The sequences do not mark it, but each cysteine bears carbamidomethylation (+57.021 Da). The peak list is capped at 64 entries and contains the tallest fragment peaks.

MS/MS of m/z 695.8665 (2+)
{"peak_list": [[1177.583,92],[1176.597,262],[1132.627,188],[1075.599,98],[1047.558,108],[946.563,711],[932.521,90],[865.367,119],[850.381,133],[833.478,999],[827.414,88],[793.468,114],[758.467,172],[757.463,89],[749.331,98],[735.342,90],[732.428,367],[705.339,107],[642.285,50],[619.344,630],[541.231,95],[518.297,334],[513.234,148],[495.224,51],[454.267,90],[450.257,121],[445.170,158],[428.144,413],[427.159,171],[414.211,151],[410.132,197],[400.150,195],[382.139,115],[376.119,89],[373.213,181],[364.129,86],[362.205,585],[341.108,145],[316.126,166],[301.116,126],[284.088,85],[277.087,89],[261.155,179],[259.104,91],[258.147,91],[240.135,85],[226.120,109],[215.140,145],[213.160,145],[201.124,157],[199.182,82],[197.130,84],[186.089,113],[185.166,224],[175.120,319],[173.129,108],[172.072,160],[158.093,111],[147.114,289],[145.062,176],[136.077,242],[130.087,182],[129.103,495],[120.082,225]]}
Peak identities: 147.114 -> y1 | 261.155 -> y2 | 362.205 -> y3 | 518.297 -> y5 | 619.344 -> y6 | 732.428 -> y7 | 833.478 -> y8 | 946.563 -> y9 | 1075.599 -> y10 | 1132.627 -> y11 | 145.062 -> b2 | 259.104 -> b3 | 316.126 -> b4 | 445.170 -> b5 | 129.103 -> y1-H2O | 130.087 -> y1-NH3 | 427.159 -> b5-H2O | 428.144 -> b5-NH3 | 541.231 -> b6-NH3 | 172.072 -> int GN | 173.129 -> int VT-CO | 197.130 -> int IT-H2O | 201.124 -> int VT | 215.140 -> int IT | 240.135 -> int TGV-H2O | 258.147 -> int TGV | 301.116 -> int NGE | 373.213 -> int TITG
Rank 1: SGNGEITITGVTNK (99%)
Error: +6.1 ppm; Explained intensity: 61%; Stretches of unproven order: S1-G2, G10-V11

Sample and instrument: The sample is from Arabidopsis thaliana. Experimental condition: strain: Col-0; genotype: wild type; material: seedlings (cotyledons); treatment: lincomycin; time: 6 days after sowing; extract: soluble protein fraction. Proteolysis: trypsin. The instrument used was Q Exactive.